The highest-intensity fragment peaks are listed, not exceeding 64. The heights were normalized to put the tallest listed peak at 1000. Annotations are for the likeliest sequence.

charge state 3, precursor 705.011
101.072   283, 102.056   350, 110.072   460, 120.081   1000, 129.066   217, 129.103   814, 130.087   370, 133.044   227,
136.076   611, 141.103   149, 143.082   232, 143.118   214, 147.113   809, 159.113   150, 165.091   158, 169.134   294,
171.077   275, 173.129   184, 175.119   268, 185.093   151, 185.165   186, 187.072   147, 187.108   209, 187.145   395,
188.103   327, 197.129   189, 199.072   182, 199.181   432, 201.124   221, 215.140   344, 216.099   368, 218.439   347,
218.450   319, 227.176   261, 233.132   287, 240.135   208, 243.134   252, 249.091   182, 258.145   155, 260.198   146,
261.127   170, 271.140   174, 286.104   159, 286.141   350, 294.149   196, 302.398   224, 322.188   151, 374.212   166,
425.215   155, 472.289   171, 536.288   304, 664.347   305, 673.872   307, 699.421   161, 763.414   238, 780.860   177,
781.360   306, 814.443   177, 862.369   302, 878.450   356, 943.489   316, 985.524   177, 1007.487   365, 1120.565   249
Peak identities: imm Q at 101.07, imm E at 102.06, y1-H2O+ at 129.10, y1-NH3+ at 130.09, y1+ at 147.11, a2+ at 188.10, b2-NH3+ at 199.07, b2+ at 216.10, y2+ at 294.15, y3-CH4SO+ at 472.29, y3+ at 536.29, y4+ at 664.35, y10++ at 673.87, y5-CH4SO+ at 699.42, y5+ at 763.41, y6-CH4SO+ at 814.44, b8-H2O+ at 862.37, y6+ at 878.45, y7-CH4SO+ at 943.49, y7+ at 1007.49, y8+ at 1120.57
What it could be:
- NTM(ox)TDSTILLEDVQK(gg)M(ox)K	high, 99%
Mods: oxidation on M3, a diglycine remnant of ubiquitin on K15 and oxidation on M16
Calculated mass: 2112.0079 Da
Intensity explained: 39%
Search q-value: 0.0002
Organism: Homo sapiens
Order taken from the database: N1-T2, M3-T7

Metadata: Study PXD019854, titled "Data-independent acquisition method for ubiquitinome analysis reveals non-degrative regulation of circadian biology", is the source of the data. The sample analysed here came from Homo sapiens. Sample details: strain: U2OS; material: cells; treatment: MG132 (proteasome inhibitor); dose: 10 µM; time: 4 h; medium: DMEM with 10% fetal bovine serum; extract: diGly (K-ε-GG) antibody enrichment; fraction: pool P1. Proteolysis was carried out with trypsin. MS/MS on Q Exactive, fragmentation by HCD.